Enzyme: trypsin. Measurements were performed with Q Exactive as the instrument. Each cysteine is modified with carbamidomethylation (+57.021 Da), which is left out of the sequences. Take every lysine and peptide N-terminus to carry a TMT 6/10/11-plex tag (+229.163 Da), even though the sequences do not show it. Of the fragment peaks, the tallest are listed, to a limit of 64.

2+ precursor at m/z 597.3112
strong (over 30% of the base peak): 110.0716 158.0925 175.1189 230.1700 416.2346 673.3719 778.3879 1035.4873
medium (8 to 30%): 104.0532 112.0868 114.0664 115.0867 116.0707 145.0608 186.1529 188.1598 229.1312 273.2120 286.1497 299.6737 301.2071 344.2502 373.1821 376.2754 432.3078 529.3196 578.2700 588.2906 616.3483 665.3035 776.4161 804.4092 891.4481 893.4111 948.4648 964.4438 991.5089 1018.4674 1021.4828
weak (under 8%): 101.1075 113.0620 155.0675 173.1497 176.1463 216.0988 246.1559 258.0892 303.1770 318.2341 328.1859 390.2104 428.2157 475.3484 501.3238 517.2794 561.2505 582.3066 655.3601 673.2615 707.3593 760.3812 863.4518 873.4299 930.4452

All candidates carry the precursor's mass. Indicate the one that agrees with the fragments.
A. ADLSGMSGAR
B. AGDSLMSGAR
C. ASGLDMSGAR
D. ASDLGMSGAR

Answer: A (ADLSGMSGAR).

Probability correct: 99%
Labelled peaks: y1 at 175.1189, y2 at 246.1559, y3 at 303.1770, y4 at 390.2104, y6 at 578.2700, y7 at 665.3035, y8 at 778.3879, y9 at 893.4111, b1 at 301.2071, b2 at 416.2346, b3 at 529.3196, b4 at 616.3483, b5 at 673.3719, b6 at 804.4092, b7 at 891.4481, b8 at 948.4648, y1-NH3 at 158.0925, y2-NH3 at 229.1312, y3-NH3 at 286.1497, y4-NH3 at 373.1821, y6-NH3 at 561.2505, y8-H2O at 760.3812, b5-H2O at 655.3601, b7-H2O at 873.4299, a1 at 273.2120, a3 at 501.3238, a6 at 776.4161, a7 at 863.4518, int(SG) at 145.0608, int(SGA) at 216.0988, M immonium at 104.0532, R-NH3 immonium at 112.0868, tag ion at 230.1700